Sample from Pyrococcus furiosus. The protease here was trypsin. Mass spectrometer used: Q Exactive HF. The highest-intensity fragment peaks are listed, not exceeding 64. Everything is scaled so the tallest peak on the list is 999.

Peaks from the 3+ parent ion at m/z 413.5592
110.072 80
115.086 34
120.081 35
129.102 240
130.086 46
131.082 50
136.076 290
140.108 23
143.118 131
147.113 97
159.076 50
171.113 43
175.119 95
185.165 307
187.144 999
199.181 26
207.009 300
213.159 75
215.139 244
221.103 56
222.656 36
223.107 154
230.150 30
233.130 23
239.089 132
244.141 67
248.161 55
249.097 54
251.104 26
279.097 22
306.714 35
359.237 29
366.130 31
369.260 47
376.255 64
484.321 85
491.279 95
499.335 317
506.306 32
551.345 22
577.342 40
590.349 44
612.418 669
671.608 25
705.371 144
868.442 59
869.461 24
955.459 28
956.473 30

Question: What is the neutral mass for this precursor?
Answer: Multiplying (m/z − 1.00728) by 3 gives a neutral mass of 1237.656 Da.

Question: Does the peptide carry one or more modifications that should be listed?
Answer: No reportable modification.

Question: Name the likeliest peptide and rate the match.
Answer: IVASYDVDKTK
Match probability: 99%
Other contenders: none

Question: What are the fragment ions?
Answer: 129.102 (y1-H2O), 130.086 (y1-NH3), 136.076 (imm(Y)), 147.113 (y1), 185.165 (a2), 213.159 (b2), 230.150 (y2-H2O), 248.161 (y2), 366.130 (int SYD), 376.255 (y3), 491.279 (y4), 590.349 (y5), 705.371 (y6), 868.442 (y7), 955.459 (y8)